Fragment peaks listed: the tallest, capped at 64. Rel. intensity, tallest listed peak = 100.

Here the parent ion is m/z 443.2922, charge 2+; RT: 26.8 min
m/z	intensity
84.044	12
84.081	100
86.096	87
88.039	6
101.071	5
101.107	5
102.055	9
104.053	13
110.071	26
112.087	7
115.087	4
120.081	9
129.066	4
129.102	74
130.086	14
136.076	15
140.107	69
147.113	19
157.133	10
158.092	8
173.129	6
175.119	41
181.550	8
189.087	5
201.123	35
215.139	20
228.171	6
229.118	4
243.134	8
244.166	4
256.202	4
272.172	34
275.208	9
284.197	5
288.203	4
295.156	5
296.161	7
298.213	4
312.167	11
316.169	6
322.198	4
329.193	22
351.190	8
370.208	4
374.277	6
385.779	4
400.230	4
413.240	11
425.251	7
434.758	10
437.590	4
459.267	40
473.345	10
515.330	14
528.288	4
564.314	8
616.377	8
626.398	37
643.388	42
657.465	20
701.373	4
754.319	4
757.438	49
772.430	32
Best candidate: DLK[Propionyl]VVKK
How sure: moderate, 75%
Other contenders: other [very weak, 25%]
Observed mass: 884.570 Da
Explained peaks:
- 147.113: y1
- 275.208: y2
- 374.277: y3
- 473.345: y4
- 657.465: y5
- 385.779: y6^2+
- 229.118: b2
- 413.240: b3
- 129.102: y1-H2O
- 130.086: y1-NH3
- 88.039: a1
- 201.123: a2
- 84.081: imm(K-NH3)
- 86.096: imm(L/I)
- 101.107: imm(K)

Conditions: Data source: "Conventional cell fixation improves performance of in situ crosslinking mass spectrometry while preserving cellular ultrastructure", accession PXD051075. The study's record names Escherichia coli and Homo sapiens. Conditions of this sample: strain: A549; material: cells; treatment: 4% formaldehyde fixation; dose: 1 mM labeling reagent; time: 30 min labeling; medium: Ham's F-12K with 10% FBS. The peptides result from digestion with trypsin. Acquisition: HCD on Orbitrap Eclipse.